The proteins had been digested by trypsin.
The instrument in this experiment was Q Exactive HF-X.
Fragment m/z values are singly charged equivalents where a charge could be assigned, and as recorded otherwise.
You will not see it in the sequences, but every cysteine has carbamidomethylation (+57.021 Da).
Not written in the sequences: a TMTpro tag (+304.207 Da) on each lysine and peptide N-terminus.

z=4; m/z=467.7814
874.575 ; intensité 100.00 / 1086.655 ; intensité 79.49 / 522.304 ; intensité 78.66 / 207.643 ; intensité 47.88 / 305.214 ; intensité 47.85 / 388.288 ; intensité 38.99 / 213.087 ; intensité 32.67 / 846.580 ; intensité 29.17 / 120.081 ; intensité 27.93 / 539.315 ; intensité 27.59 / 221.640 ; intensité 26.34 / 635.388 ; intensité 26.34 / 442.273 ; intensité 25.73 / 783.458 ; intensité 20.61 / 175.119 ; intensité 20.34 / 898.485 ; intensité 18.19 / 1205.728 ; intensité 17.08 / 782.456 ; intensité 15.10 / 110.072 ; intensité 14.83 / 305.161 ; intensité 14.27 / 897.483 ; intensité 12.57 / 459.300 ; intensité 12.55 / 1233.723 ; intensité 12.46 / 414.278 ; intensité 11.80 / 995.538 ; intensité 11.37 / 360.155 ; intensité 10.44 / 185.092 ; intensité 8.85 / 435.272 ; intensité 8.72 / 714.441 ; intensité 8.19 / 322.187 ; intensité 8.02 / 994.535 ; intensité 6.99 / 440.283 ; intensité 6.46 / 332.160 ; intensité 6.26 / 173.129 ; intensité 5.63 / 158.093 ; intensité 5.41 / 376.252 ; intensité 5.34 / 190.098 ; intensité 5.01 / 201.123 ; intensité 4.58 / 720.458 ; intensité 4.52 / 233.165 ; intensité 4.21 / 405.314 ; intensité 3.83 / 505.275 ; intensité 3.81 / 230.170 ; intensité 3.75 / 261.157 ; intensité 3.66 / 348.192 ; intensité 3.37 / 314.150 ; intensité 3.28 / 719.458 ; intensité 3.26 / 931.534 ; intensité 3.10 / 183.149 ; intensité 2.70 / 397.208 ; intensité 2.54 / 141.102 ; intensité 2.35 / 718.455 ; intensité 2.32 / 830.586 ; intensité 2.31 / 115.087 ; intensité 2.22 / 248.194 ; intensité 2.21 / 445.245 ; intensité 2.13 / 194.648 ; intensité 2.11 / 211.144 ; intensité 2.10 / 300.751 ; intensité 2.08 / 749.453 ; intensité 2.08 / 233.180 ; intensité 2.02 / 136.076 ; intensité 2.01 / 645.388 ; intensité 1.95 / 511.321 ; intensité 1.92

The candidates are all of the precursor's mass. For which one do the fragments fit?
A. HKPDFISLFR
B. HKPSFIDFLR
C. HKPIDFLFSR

HKPDFISLFR, listed as A. b and y ions matched to peaks: 13 for A, 9 for B and 7 for C.

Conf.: 99%
Ion assignments: imm H (110.072) | imm F (120.081) | y1-NH3 (158.093) | internal IS-CO (173.129) | y1 (175.119) | internal PD-CO (185.092) | internal IS (201.123) | internal PD (213.087) | b1^2 (221.640) | y2-NH3 (305.161) | whole tag (305.214) | y2 (322.187) | internal FIS (348.192) | internal PDF (360.155) | a1 (414.278) | y3 (435.272) | b1 (442.273) | y4-NH3 (505.275) | y4 (522.304) | y5 (635.388) | internal KPD (645.388) | y6 (782.456) | a2 (846.580) | b2 (874.575) | y7 (897.483) | y8 (994.535) | b4 (1086.655) | a5 (1205.728) | b5 (1233.723)